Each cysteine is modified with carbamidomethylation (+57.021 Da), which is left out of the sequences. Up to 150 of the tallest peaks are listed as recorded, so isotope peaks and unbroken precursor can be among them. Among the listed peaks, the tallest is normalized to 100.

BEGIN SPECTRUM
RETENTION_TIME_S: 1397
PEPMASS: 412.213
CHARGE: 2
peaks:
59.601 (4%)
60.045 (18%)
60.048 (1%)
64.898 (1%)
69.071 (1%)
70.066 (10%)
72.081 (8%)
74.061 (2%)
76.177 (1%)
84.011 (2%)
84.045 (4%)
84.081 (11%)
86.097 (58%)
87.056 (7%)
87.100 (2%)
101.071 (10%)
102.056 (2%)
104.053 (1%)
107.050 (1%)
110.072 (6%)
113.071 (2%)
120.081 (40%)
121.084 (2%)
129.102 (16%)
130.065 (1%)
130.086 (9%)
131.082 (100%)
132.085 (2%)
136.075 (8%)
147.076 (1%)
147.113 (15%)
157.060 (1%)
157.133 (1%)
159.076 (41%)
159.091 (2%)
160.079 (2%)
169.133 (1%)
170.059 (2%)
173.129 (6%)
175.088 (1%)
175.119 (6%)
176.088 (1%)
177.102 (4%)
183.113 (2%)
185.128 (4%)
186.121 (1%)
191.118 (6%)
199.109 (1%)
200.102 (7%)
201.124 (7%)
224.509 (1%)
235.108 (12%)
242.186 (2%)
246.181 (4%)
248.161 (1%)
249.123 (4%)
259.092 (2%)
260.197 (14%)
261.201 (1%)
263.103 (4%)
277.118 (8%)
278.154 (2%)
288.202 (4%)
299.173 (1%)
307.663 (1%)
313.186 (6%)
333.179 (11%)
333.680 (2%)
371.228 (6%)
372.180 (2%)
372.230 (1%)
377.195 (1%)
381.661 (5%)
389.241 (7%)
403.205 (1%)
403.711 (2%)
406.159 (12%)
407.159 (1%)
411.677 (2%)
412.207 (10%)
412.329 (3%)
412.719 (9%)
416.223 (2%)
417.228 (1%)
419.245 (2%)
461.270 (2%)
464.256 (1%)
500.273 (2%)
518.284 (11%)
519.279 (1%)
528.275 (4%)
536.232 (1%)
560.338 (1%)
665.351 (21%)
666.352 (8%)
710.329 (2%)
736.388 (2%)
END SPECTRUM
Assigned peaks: y1 +K 147.113; y2 +L 260.197; y3 +E 389.241; y4 +E 518.284; y5 +F 665.351; y5(2+) 333.179; y6 +A 736.388; b2 +SA 159.076; y1-H2O 129.102; y1-NH3 130.086; y2-H2O 242.186; y3-H2O 371.228; y4-H2O 500.273; a1 60.045; a2 131.082; parent-H2O(2+) 403.205; internal FE-CO 249.123; internal EE 259.092; internal FE 277.118; internal FEE 406.159; imm(E-H2O) 84.045; imm(K-NH3) 84.081; imm(L/I) 86.097; imm(E) 102.056; imm(F) 120.081; imm(L/I)+i 87.100; imm(F)+i 121.084; a2+i 132.085; b2+i 160.079; y2+i 261.201; y5(2+)+i 333.680; y3-H2O+i 372.230; internal FEE+i 407.159; y5+i 666.352
Leading candidate: SAFEELK, 0.99
Mods: none
Molecular formula: C37H58N8O13
Calculated mass: 822.4123 Da
Share of listed intensity explained: 68%
Bonds covered: 6 of 6
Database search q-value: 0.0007
Protein match: Multifunctional fusion protein (PSYICH_LOCUS15693, A0A9P0GGQ2)
Residues: 496-502
Residues whose order the peaks leave open: none

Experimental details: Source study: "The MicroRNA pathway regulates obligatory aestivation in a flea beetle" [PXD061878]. In terms of species, the sample is from Psylliodes chrysocephalus. Sample details: material: whole body, adult females (pool of 4). Digestion: trypsin. Instrument: Q Exactive (fragmentation by HCD).